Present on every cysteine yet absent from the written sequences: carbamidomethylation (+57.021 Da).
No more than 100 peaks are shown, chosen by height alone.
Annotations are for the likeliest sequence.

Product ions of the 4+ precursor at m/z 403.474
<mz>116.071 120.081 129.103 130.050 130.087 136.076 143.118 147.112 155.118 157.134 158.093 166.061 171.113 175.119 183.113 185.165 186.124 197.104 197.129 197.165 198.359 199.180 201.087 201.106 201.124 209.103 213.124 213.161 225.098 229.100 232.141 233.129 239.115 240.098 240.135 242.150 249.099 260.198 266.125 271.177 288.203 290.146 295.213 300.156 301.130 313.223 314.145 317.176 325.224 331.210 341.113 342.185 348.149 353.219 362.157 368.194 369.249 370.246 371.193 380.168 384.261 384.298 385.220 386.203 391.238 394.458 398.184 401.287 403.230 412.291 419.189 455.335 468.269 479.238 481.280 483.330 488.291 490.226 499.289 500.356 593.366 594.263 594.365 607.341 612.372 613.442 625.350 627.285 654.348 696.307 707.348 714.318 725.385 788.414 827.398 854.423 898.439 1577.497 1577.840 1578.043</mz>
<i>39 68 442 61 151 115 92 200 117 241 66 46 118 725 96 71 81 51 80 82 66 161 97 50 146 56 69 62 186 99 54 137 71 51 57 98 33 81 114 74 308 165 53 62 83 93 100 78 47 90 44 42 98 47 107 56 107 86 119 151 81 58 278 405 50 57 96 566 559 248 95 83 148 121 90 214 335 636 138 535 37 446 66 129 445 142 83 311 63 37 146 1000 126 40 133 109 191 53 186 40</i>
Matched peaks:
129.103,y1-H2O
130.087,y1-NH3
136.076,immonium Y
147.112,y1
240.135,b2-NH3
260.198,y2
353.219,b3-NH3
370.246,b3
391.238,y3
481.280,b4-H2O
488.291,y4
499.289,b4
594.365,b5-H2O
612.372,b5
625.350,y5
788.414,y6
Putative IDs:
  KQLELNPYHPMIK - 0.99
Formula: C74H119N19O19S
Monoisotopic mass: 1609.8650 Da
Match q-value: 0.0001
Observed mass: 1609.867 Da
Stretches of unproven order: K1-L3, N6-P7
Likely also present: HQNVDIVIIR/3 at m/z 402.90, with y1 175.119, b2 266.125, y2 288.203, b3 380.168, y3 401.287, b4 479.238, y4 500.356, b5 594.263, y5 613.442, b6 707.348

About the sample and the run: The biological source of the sample is Schistosoma mansoni. Adult worms perfused from mice at 45 days, fixed in RNAlater, microdissected; sonicated, RapiGest denaturation, reduction/alkylation, trypsin digestion; nano-LC-MS/MS DDA on Q Exactive HF, Orbitrap Fusion (CID/HCD) or Q Exactive (geLC). Experimental condition: material: esophageal fragment; time: adult, 45 days after mouse infection. The enzyme used for digestion was trypsin.